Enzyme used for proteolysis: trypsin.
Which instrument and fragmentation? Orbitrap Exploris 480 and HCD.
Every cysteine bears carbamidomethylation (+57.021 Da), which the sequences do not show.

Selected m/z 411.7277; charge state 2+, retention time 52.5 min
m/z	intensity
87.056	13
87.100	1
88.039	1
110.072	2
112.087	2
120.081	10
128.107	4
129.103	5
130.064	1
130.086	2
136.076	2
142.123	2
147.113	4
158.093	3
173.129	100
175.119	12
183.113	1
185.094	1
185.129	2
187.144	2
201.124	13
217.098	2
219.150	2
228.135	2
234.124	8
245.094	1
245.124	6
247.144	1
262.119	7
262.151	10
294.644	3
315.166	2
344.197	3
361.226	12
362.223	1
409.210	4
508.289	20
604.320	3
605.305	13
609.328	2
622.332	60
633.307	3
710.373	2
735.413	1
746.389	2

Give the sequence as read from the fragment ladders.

Precursor (2+) at m/z 411.7277: neutral mass 821.441 Da.

Reading from the C-terminal end, the y series starts at water plus a proton (19.018):
y1 175.119: +156.101 = R
y2 262.151: +87.032 = S
y4 508.289: +246.138 = a gap that may be F + V (this step gives no order)
y5 622.332: +114.043 = N
y6 735.413: +113.081 = L/I
Beyond the last y ion, up to the whole peptide (MH+): 87.04 = S

b series read N-terminus first; origin at a proton (1.007):
b2 201.124: +200.117 = a gap that may be L/I + S, or T + V (this step gives no order)
b3 315.166: +114.042 = N

Reading, N- to C-terminus: SLN[246.138]SR (unresolved stretches are given as masses). Leu and Ile weigh the same, so both are written L.

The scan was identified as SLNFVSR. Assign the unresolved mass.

- FV: calculated 246.137, observed 246.138
Whole peptide: calculated 821.440 Da, measured 821.441.

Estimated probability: 99%
Fragment matches:
| m/z | ion |
|---|---|
| 87.056 | immonium N |
| 112.087 | immonium R-NH3 |
| 120.081 | immonium F |
| 158.093 | y1-NH3 |
| 173.129 | a2 |
| 175.119 | y1 |
| 183.113 | b2-H2O |
| 201.124 | b2 |
| 219.150 | internal FV-CO |
| 228.135 | internal LN |
| 234.124 | internal NF-CO |
| 245.124 | y2-NH3 |
| 247.144 | internal FV |
| 262.119 | internal NF |
| 262.151 | y2 |
| 315.166 | b3 |
| 344.197 | y3-NH3 |
| 508.289 | y4 |
| 604.320 | y5-H2O |
| 605.305 | y5-NH3 |
| 622.332 | y5 |
| 735.413 | y6 |